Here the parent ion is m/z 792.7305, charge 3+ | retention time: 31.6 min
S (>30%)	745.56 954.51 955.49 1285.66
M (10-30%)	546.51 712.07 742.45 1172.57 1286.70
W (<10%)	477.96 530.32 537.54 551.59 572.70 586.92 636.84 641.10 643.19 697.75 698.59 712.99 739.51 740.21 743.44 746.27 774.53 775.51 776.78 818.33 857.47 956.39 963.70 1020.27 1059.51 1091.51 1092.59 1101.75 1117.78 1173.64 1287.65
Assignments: y6 742.45, y7 +D 857.47, y8 +P 954.51, y8++ 477.96, y9 +H 1091.51, y9++ 546.51, y20++ 1117.78, y20+++ 745.56, b11 1059.51, b11++ 530.32, b12 +L 1172.57, b12++ 586.92, b13 +L 1285.66, b14++ +H 712.07, b19++ 963.70, b20++ +L 1020.27, b21++ +Y 1101.75, y6 iso1 743.44, y8 iso1 955.49, b12 iso1 1173.64, b13 iso1 1286.70
Best candidate: AAPGGDRESFALLHPDGYALYR
Certainty: fairly high
Mods: none | Calculated mass: 2375.1658 Da | Precursor mass error: +1.6 ppm | Intensity explained: 78% | Bonds covered: 10 of 21 | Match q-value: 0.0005 | Measured neutral mass: 2375.170 Da | Order not shown by the fragments: P3-A11, G17-A19

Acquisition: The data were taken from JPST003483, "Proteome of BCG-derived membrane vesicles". Species: Mycobacterium tuberculosis variant bovis BCG. The proteomes of membrane vesicles (extracellular vesicles) from Mycobacterium bovis BCG were compared between two culture conditions: static culture in Sauton's medium, used for vaccine production, and planktonic culture in Mueller-Hinton II broth. Two samples came from each condition. The sample: strain: BCG; material: membrane vesicles; extract: SDS-PAGE in-gel tryptic digest. Proteins were cut into peptides with trypsin. Recorded on LTQ Orbitrap Velos Pro. Fragment masses are of low resolution, good to about 0.5 m/z.